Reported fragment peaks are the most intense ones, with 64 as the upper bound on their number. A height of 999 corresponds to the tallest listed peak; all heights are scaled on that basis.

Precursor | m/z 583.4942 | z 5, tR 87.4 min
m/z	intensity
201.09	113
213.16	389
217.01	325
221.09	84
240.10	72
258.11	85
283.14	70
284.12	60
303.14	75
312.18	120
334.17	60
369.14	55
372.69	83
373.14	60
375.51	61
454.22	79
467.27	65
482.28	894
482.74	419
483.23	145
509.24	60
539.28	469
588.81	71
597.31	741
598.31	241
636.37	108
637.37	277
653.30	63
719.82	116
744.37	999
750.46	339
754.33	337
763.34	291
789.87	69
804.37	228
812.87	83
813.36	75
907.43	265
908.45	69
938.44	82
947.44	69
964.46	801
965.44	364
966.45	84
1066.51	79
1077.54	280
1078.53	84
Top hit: IDSHKDIEQQEDSVLVLGYFDGLHR (0.99)
Chemical formula: C128H197N35O43
Precursor mass error: +1.4 ppm
Cleavages seen: 13 of 24
Species: Streptococcus mutans
Order taken from the database: I1-E8, Q10-D12, G22-L23, H24-R25
Marked peaks:
201.09	113	?
213.16	389	int(VL)
217.01	325	?
221.09	84	int(GY)
240.10	72	int(EQ-H2O)
258.11	85	int(EQ)
283.14	70	?
284.12	60	?
303.14	75	?
312.18	120	y2
334.17	60	int(LGY)
369.14	55	?
372.69	83	y6++
373.14	60	?
375.51	61	?
454.22	79	y7++
467.27	65	?
482.28	894	y4
482.74	419	y8++
483.23	145	?
509.24	60	?
539.28	469	y9++
588.81	71	y10++
597.31	741	y5
598.31	241	?
636.37	108	?
637.37	277	?
653.30	63	b11-H2O++
719.82	116	b12++
744.37	999	y6
750.46	339	?
754.33	337	b13-H2O++
763.34	291	b13++
789.87	69	?
804.37	228	b14-NH3++
812.87	83	b14++
813.36	75	?
907.43	265	y7
908.45	69	?
938.44	82	b8
947.44	69	y8-NH3
964.46	801	y8
965.44	364	?
966.45	84	?
1066.51	79	b9
1077.54	280	y9
1078.53	84	?

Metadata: Taxonomy: Streptococcus mutans serotype C. Conditions of this sample: material: cytoplasmic membrane; medium: Terleckyj defined medium; genotype: sfp deletion. Protease used: trypsin. MS used: Q Exactive HF.